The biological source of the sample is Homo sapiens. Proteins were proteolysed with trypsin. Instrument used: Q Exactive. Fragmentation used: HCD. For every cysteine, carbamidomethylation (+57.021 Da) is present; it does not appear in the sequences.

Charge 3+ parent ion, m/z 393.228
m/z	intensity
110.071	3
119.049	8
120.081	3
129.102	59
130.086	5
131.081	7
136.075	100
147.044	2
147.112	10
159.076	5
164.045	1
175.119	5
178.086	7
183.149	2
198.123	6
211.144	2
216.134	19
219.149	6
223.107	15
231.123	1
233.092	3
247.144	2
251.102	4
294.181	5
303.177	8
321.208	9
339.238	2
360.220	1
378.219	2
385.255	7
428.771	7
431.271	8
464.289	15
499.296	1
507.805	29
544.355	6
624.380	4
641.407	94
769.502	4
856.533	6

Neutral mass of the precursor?
Neutral mass: 1176.662 Da; formula: (m/z − 1.00728) × 3.

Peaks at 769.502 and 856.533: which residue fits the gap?
The difference is 87.031, which corresponds to serine (S), residue mass 87.032.

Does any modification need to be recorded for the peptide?
No modifications to list.

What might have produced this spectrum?
YSASKPLKGAR [99%]

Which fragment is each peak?
| m/z | ion |
|---|---|
| 136.075 | imm(Y) |
| 641.407 | y6+ |
| 507.805 | y10++ |
| 216.134 | int. SK |
| 223.107 | a2+ |
| 464.289 | y9++ |
| 321.208 | y6++ |
| 303.177 | y3+ |
| 431.271 | y4+ |
| 428.771 | y8++ |
| 385.255 | y7++ |
| 131.081 | int. SA-CO |
| 544.355 | y5+ |
| 856.533 | y8+ |
| 198.123 | int. SK-H2O |
| 175.119 | y1+ |
| 159.076 | int. SA |
| 251.102 | b2+ |
| 769.502 | y7+ |
| 624.380 | y6-NH3+ |
| 233.092 | b2-H2O+ |
| 339.238 | int. KPL |
| 211.144 | int. PL |
| 183.149 | int. PL-CO |
| 499.296 | y10-NH3++ |